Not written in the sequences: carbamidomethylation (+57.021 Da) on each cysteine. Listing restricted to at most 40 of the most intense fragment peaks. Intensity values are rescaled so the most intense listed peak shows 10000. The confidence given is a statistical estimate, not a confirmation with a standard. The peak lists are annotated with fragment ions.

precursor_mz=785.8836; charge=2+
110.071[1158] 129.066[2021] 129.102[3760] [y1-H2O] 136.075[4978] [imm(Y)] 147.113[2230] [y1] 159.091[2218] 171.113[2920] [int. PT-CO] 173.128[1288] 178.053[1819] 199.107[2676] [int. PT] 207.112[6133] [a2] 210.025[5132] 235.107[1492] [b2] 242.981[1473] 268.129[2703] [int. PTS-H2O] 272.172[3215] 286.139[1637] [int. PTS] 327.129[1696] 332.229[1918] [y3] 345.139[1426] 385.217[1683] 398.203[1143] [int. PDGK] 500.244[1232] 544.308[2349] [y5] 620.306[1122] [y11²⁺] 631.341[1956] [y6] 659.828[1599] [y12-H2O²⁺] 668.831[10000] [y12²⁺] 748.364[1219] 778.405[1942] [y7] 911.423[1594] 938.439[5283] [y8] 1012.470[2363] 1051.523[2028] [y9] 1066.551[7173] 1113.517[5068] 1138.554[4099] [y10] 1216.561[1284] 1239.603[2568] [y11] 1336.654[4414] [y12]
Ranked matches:
- AYPTSICFSPDGKK	confident, 99%
Backbone bonds with an ion: 10 of 13
Species: Mus musculus
Order not shown by the fragments: A1-Y2, P10-D11, G12-K13

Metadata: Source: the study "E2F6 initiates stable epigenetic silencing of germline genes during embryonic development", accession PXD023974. Sampled organism(s): Mus musculus. Sample details: strain: E14TG2a embryonic stem cells; material: nuclear extract; genotype: control (no tagged E2F6); treatment: anti-HA immunoprecipitation. For these measurements the instrument was Q Exactive Plus.